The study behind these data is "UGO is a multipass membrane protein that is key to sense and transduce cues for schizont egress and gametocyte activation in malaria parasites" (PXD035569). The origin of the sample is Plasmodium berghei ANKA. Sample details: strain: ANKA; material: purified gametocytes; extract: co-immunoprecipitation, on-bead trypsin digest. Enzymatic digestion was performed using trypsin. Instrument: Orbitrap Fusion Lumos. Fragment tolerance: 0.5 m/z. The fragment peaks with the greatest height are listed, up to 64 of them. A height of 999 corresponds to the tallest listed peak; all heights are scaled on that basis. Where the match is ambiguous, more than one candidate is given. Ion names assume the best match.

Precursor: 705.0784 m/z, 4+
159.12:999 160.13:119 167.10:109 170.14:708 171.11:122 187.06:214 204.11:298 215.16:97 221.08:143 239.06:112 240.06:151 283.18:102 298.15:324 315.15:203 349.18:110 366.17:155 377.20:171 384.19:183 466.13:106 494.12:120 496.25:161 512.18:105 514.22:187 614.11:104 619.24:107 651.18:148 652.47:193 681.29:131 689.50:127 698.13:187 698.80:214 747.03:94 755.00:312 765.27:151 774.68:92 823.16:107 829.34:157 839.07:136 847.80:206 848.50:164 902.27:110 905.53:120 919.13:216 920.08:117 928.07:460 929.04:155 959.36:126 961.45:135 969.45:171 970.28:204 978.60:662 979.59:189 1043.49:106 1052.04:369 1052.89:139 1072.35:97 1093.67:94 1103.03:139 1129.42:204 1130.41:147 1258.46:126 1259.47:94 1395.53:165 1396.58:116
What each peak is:
m/z 377.20: y3
m/z 514.22: y4
m/z 651.18: y5
m/z 765.27: y6
m/z 959.36: y7
m/z 1072.35: y8
m/z 1129.42: y9
m/z 1258.46: y10
m/z 1395.53: y11
m/z 698.80: y11++
m/z 466.13: y11+++
m/z 755.00: y12++
m/z 847.80: y14++
m/z 928.07: y15++
m/z 619.24: y15+++
m/z 978.60: y16++
m/z 1052.04: y17++
m/z 315.15: b2
m/z 614.11: b5
m/z 496.25: y4-H2O
m/z 839.07: y14-H2O++
m/z 969.45: y16-H2O++
m/z 1093.67: y18-H2O++
m/z 298.15: b2-NH3
m/z 159.12: Imm-W
m/z 1130.41: y9 iso1
m/z 1259.47: y10 iso1
m/z 1396.58: y11 iso1
Leading candidate: WQQGNTFTC[+57.0215]SVLHEGLH[+57.0215]NHHTEK
Reliability: 0.60
Close rivals: WQQGNTFTC[+57.0215]SVLHE[+57.0215]GLHNHHTEK (confidence 0.10)
Too few site-determining ions to place the modification firmly.
Neutral mass: 2816.284 Da